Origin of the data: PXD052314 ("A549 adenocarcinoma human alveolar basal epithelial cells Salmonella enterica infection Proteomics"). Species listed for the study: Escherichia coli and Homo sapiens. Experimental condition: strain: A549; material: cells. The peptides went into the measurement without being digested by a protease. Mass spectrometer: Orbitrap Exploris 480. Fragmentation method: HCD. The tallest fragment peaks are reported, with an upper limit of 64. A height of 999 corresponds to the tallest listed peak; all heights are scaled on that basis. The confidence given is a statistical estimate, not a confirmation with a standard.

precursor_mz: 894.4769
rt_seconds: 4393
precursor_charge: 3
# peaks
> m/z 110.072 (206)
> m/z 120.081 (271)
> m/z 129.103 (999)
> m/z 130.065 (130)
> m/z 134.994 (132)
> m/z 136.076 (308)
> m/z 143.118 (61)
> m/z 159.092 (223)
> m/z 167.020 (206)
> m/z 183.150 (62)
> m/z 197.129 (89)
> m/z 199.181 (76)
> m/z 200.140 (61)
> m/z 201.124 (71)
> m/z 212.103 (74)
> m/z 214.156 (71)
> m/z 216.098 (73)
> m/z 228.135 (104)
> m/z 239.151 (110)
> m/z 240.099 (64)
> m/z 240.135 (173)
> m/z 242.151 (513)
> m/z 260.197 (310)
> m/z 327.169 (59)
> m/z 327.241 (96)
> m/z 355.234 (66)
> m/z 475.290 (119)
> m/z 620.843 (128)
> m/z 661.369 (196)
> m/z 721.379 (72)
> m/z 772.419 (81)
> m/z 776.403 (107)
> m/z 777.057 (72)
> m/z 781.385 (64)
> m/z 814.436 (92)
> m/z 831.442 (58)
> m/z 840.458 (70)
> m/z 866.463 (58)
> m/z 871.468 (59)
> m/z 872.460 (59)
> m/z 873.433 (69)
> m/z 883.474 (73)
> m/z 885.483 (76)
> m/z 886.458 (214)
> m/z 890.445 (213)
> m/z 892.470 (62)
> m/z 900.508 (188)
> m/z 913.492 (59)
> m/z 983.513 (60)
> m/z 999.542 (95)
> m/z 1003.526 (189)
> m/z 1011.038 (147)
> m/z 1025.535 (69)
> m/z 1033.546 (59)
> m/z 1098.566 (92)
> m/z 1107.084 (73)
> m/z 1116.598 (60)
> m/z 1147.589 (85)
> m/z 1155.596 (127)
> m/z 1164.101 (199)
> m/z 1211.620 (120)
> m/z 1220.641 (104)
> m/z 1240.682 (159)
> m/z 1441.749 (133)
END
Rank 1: AGIINFQRPKDPNNLLNDWSQKL, probability 99%
Modified residues: none; Elemental formula: C120H189N35O35; Source protein: 26S proteasome non-ATPase regulatory subunit 12 (PSMD12, O00232); Taxon: Homo sapiens; Observed mass: 2680.409 Da
Matched peaks: 120.081 is imm(F), 159.092 is imm(W), 200.140 is int IN-CO, 212.103 is int PN, 214.156 is a3, 216.098 is int SQ, 228.135 is int IN, 242.151 is b3, 260.197 is y2, 327.241 is a4, 355.234 is b4, 475.290 is y4, 620.843 is b11++, 661.369 is y5, 721.379 is y12++, 776.403 is y6, 831.442 is b15-NH3++, 883.474 is b8-NH3, 890.445 is y7, 900.508 is b8, 1003.526 is y8, 1011.038 is b18++, 1033.546 is y17++, 1098.566 is y18-NH3++, 1107.084 is y18++, 1116.598 is y9, 1147.589 is b20++, 1155.596 is y19-NH3++, 1164.101 is y19++, 1211.620 is b21++, 1220.641 is y20++, 1240.682 is b11, 1441.749 is y12